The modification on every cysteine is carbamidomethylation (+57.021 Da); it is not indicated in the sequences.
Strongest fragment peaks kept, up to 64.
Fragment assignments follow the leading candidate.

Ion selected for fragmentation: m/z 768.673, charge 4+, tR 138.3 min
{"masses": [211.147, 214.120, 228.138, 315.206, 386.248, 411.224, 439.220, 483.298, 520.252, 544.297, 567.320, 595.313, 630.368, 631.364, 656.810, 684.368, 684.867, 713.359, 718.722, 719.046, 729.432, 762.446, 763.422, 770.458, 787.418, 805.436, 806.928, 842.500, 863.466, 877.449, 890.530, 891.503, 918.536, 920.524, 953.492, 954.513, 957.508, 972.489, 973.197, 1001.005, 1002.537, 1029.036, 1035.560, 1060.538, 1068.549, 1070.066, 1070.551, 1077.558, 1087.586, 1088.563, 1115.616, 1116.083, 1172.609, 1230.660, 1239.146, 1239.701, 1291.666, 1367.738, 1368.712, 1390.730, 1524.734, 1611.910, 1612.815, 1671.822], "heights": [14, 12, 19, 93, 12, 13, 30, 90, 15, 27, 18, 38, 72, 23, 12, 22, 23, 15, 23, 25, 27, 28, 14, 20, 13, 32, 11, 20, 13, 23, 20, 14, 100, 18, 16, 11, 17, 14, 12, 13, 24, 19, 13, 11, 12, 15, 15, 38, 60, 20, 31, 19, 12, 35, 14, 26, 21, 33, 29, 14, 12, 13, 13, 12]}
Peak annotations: 315.206 is y3 +PAK; 386.248 is y4 +A; 483.298 is y5 +P; 630.368 is y6 +F; 729.432 is y7 +V; 842.500 is y8 +L; 1002.537 is y9 +C; 1115.616 is y10 +L; 1230.660 is y11 +D; 1367.738 is y12 +H; 684.368 is y12^2+; 1029.036 is y19^2+; 1077.558 is y20^2+ +P; 718.722 is y20^3+; 1239.146 is y23^2+ +PLL; 228.138 is b3 +GVA; 595.313 is b6 +MVH; 805.436 is b8 +PL; 918.536 is b9 +L; 1035.560 is b20^2+; 1068.549 is y20-H2O^2+; 787.418 is b8-H2O; 890.530 is a9; 211.147 is int. PL; 684.867 is y12^2+ M+1
Call: GVAMVHPLLPGSSTIMIHDLCLVFPAPAK [very strong]
Monoisotopic mass: 3070.6170 Da | Explained intensity: 54% | Cleavages seen: 15 of 28 | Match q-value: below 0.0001 | From protein: Nuclear pore membrane glycoprotein 210 (NUP210, Q8TEM1) | Organism: Homo sapiens | Measured neutral mass: 3070.663 Da

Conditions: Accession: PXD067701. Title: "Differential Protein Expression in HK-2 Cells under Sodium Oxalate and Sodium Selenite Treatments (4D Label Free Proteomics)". The specimen is from Homo sapiens. Human proximal tubular HK-2 cells were exposed to sodium oxalate (with sodium selenite also studied) to investigate oxalate-induced injury and ferroptosis by label-free proteomics. These runs hold untreated HK-2 cells and sodium oxalate-treated cells, three replicates each. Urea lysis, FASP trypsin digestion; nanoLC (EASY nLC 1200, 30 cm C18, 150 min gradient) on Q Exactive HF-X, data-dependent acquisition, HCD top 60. Protein cleavage by trypsin. Precursor fragmentation: HCD.